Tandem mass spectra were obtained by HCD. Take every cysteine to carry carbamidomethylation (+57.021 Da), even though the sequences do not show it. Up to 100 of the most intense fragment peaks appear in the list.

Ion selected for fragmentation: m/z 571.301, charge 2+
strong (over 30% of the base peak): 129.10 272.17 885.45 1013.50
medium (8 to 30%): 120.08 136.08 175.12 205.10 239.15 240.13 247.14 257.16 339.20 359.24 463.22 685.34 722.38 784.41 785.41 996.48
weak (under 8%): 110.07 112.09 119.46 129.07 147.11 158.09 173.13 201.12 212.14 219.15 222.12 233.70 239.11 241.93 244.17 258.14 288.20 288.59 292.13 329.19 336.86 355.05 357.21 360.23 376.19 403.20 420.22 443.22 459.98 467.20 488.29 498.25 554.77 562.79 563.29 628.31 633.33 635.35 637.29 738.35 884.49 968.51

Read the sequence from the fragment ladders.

Given a precursor m/z of 571.301 and a charge of 2+, the neutral mass equals 1140.587 Da.

y series, C-terminal residue first, counted from water plus a proton (19.018):
y1 175.12: +156.10 = R
y2 288.20: +113.08 = L/I
y3 359.24: +71.04 = A
y4 488.29: +129.05 = E
y5 635.35: +147.06 = F
y6 722.38: +87.03 = S
y7 885.45: +163.07 = Y
y8 1013.50: +128.05 = Q
The whole peptide (MH+) lies 128.09 above the last y ion, matching K

b-ion ladder, read starting at the N-terminus, from a single proton (1.007):
b2 257.16: +256.15 = possibly K + Q (order not shown)
b3 420.22: +163.06 = Y

The matched peptide reads KQYSFEALR and has a calculated mass of 1140.593 Da. These steps cannot tell L from I.

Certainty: 99%
Interpreted peaks: {"885.45": "y7+", "1013.50": "y8+", "239.15": "b2-H2O+", "175.12": "y1+", "240.13": "b2-NH3+", "722.38": "y6+", "359.24": "y3+", "120.08": "imm F", "996.48": "y8-NH3+", "136.08": "imm Y", "257.16": "b2+", "635.35": "y5+", "292.13": "internal QY", "488.29": "y4+", "498.25": "y8-H2O++", "420.22": "b3+", "403.20": "b3-NH3+", "288.20": "y2+", "637.29": "b5-NH3+", "562.79": "p-NH3++", "158.09": "y1-NH3+", "112.09": "imm R-NH3"}